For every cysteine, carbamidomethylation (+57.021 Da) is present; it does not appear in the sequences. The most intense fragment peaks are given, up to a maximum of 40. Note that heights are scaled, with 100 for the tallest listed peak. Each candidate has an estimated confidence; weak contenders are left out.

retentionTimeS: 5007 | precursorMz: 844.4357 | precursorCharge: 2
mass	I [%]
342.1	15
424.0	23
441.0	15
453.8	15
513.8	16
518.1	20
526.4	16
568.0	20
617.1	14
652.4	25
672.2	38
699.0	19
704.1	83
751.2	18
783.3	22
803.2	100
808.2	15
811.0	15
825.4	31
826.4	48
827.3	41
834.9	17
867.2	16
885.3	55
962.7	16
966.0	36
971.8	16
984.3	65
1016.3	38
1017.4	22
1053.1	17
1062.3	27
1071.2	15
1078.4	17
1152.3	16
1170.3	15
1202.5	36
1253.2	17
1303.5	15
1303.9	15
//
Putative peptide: ALAETWNVVSVDDLR, very high
Modified residues: none | Molecular formula: C74H118N20O25 | Theoretical neutral mass: 1686.8577 Da | Precursor error: -0.5 ppm | Backbone bonds with an ion: 7 of 14 | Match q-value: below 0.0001 | Observed mass: 1686.857 Da | Residues whose order the peaks leave open: A1-E4, N7-V8, D12-R15
Fragment ions:
518.1 y4+
617.1 y5+ +V
704.1 y6+ +S
803.2 y7+ +V
1016.3 y9+ +NV
1202.5 y10+ +W
1303.5 y11+ +T
652.4 y11++
672.2 b6+
885.3 b8+ +NV
984.3 b9+ +V
1170.3 b11+ +SV
867.2 b8-H2O+
1017.4 y9+ iso1

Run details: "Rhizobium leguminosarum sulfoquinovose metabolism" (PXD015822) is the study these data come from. organism=Rhizobium cf. leguminosarum. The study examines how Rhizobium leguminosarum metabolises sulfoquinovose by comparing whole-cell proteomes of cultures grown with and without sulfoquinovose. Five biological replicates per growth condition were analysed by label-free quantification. The proteins underwent trypsin digestion. Mass spectrometer: LTQ Orbitrap Elite. Fragmentation method: CID. Expect fragment mass errors of up to 0.5 m/z.